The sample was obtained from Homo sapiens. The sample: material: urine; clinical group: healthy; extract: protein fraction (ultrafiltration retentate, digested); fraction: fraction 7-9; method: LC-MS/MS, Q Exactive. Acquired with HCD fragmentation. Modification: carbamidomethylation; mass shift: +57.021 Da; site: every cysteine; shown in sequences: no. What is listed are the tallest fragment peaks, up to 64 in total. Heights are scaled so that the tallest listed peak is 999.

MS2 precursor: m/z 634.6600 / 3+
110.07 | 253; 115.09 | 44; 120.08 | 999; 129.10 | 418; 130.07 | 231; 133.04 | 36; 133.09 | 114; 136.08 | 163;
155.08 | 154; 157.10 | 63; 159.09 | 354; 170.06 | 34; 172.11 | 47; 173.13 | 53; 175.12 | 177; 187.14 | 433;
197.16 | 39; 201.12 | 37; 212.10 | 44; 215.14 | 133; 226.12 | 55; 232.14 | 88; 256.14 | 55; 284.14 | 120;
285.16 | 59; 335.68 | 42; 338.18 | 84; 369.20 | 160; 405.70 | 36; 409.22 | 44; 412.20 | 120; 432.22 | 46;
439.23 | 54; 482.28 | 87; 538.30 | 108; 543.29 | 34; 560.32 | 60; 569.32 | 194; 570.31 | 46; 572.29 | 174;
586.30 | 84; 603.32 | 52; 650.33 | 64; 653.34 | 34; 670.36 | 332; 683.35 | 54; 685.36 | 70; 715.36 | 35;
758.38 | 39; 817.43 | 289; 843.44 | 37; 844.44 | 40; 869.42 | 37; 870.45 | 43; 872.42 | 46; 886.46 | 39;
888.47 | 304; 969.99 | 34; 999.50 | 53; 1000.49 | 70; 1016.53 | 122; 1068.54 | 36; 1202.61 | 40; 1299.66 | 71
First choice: [Carbamyl]-KLGNFPWQAFTSIHGR - 0.90
Theoretical neutral mass: 1900.9697 Da | Matched intensity: 62% | Cleavages seen: 12 of 15 | Source protein: Complement C1r subcomponent-like protein (C1RL, Q9NZP8) | Residues the ladder does not order: L2-F5
Peak assignments: {"110.07": "immonium H", "120.08": "immonium F", "159.09": "immonium W", "172.11": "b1", "173.13": "SI-CO internal", "175.12": "y1", "201.12": "SI internal", "232.14": "y2", "256.14": "PW-CO internal", "284.14": "PW internal", "285.16": "y5²⁺", "335.68": "y6²⁺", "338.18": "SIH internal", "369.20": "y3", "409.22": "y7²⁺", "412.20": "PWQ internal", "432.22": "LGNF internal", "439.23": "b4-NH3", "482.28": "y4", "569.32": "y5", "586.30": "b5-NH3", "603.32": "b5", "650.33": "y11²⁺", "653.34": "y6-NH3", "670.36": "y6", "683.35": "b6-NH3", "715.36": "y12-NH3²⁺", "817.43": "y7", "870.45": "y8-H2O", "886.46": "b7", "888.47": "y8", "999.50": "y9-NH3", "1016.53": "y9", "1202.61": "y10", "1299.66": "y11"}